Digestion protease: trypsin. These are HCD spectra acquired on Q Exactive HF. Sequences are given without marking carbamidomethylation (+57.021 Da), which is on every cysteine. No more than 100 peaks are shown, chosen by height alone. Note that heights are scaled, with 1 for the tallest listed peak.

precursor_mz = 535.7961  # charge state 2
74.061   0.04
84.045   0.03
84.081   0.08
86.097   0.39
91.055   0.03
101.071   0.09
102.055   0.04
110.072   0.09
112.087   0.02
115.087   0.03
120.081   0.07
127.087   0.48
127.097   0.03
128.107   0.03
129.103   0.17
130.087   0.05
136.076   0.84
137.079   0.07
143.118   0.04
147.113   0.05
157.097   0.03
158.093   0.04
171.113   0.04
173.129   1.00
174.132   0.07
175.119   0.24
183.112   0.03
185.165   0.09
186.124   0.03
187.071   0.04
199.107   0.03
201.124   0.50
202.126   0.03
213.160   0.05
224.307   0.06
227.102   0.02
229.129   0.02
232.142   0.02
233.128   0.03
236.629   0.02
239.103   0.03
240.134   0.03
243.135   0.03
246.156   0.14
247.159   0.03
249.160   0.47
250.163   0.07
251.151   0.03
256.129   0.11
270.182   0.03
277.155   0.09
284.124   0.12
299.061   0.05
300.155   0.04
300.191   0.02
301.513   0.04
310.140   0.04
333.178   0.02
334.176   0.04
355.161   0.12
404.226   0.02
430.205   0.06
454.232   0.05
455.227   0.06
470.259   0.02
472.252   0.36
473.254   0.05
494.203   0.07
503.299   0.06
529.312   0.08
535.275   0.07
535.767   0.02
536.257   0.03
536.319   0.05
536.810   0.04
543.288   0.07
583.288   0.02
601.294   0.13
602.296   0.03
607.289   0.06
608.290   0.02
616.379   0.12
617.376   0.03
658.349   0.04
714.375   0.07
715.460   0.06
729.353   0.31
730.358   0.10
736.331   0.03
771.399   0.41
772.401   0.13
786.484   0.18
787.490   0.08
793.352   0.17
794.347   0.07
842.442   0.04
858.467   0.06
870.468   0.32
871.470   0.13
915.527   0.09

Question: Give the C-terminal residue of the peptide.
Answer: The residue is arginine (R).

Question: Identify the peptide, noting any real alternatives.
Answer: TVVGLEPEAR
Est. probability: 99%

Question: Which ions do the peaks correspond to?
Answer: a1+ at 74.061, imm(E-H2O) at 84.045, imm(L/I) at 86.097, imm(E) at 102.055, imm(R-NH3) at 112.087, y1-NH3+ at 158.093, a2+ at 173.129, a2+ isotope at 174.132, y1+ at 175.119, b2-H2O+ at 183.112, b2+ at 201.124, b2+ isotope at 202.126, y2-NH3+ at 229.129, y2+ at 246.156, y2+ isotope at 247.159, internal VGL at 270.182, internal GLE at 300.155, b3+ at 300.191, y4-NH3+ at 455.227, y4+ at 472.252, y4+ isotope at 473.254, y5-H2O+ at 583.288, y5+ at 601.294, y5+ isotope at 602.296, y6+ at 714.375, y7+ at 771.399, y7+ isotope at 772.401, y8+ at 870.468, y8+ isotope at 871.470

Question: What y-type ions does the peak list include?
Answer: y1, y2, y4, y5, y6, y7 and y8.

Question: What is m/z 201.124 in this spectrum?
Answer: m/z: 201.124 | Ion: b2+ | Description: the first 2 residues (TV), charge 1+

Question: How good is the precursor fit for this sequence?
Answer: Theoretical m/z 535.7957; mass error +0.8 ppm.

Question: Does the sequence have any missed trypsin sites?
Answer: None were missed.